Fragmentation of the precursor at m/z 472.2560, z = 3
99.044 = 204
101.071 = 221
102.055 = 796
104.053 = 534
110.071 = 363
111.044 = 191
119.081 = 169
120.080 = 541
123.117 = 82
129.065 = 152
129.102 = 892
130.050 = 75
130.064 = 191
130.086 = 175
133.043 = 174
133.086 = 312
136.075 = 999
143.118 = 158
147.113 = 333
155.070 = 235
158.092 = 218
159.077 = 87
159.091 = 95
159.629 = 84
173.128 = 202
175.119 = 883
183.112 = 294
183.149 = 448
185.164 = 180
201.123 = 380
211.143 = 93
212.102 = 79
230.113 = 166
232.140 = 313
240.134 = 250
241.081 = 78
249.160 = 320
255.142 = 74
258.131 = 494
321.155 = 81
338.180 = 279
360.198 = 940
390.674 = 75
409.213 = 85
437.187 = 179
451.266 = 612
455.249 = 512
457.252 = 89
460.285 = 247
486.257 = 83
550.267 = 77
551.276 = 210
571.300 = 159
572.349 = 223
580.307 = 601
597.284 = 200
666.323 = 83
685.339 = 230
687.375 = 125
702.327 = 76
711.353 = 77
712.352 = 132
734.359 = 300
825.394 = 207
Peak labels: 101.071: imm. Q; 102.055: a1; 158.092: y1-17; 175.119: y1; 201.123: a2; 232.140: y2; 360.198: y3; 486.257: b4; 572.349: y5; 597.284: b5-18; 687.375: y6; 711.353: b6-17; 825.394: b7-18
Hits:
1) EVEKELDVLQGR [almost certain, 99%]
PTMs: none | Error: -0.1 ppm | Share of listed intensity explained: 27% | Cleavages seen: 6 of 11 | Source protein: Neuronal pentraxin receptor (NPTXR, O95502) | Location: 266-277 | Precursor neutral mass: 1413.746 Da | Residues the ladder does not order: E1-K4, E5-L6, V8-L9

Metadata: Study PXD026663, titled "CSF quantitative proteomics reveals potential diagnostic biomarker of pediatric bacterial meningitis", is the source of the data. The sample originates from Homo sapiens. Recorded for this sample: material: cerebrospinal fluid. Protease for the digest: trypsin. Instrument for these spectra: Q Exactive. Processing: isotope clusters collapsed and converted to charge 1; other peaks left as measured.